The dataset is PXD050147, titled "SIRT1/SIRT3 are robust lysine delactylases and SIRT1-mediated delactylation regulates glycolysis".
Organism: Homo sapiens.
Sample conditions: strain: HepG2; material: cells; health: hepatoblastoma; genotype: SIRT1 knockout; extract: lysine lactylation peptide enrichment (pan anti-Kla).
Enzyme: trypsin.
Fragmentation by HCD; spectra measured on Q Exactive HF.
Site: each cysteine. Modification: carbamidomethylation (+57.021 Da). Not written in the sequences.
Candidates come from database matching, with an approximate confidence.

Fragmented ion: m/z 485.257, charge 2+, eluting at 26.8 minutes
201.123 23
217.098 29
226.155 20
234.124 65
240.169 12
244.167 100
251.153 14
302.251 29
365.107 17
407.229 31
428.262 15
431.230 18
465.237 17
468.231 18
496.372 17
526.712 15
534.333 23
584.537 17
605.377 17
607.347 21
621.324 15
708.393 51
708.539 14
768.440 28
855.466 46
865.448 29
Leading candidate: NFTK[+72.0211]YPK 0.75; or none of these 0.25
Peak annotations: 226.16 is y2-H2O, 234.12 is a2, 244.17 is y2, 407.23 is y3, 465.24 is internal TK[+72.0211]Y, 607.35 is y4, 708.39 is y5, 855.47 is y6